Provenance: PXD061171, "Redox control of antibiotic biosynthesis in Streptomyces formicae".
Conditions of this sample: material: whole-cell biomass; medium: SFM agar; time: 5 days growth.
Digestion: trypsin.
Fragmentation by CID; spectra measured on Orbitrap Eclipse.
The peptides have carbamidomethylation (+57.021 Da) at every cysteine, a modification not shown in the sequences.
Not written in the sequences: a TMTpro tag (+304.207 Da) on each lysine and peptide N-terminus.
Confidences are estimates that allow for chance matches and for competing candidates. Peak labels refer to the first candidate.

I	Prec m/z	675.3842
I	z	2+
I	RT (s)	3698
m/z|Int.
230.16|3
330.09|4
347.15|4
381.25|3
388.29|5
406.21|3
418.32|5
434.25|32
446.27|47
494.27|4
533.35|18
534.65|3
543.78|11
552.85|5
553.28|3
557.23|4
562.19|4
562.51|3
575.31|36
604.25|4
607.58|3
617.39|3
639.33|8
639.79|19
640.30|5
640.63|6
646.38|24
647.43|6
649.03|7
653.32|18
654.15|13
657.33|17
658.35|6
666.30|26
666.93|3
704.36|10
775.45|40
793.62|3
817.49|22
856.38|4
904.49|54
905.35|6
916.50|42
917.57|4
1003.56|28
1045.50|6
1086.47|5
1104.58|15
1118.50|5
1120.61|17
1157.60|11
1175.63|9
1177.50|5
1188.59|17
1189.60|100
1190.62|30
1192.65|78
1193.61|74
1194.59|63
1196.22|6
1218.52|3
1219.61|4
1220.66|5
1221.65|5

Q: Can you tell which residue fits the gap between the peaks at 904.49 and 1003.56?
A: gap=99.07; residue=valine (V); residue mass=99.07

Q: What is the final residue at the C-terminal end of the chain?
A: Arginine, symbol R.

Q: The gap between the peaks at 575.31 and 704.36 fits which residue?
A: The gap is 129.05, which matches glutamate (E), residue mass 129.04.

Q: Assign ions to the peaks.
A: 434.25: b1, 446.27: y4, 575.31: y5, 646.38: b3, 704.36: y6, 775.45: b4, 904.49: b5, 916.50: y8, 1003.56: b6, 1104.58: b7, 1157.60: b8-H2O, 1175.63: b8

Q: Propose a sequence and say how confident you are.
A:
#1 EVIEEVTAR: near certain, 99%

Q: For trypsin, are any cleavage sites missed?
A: The peptide contains none.

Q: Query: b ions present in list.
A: b1, b3, b4, b5, b6, b7 and b8.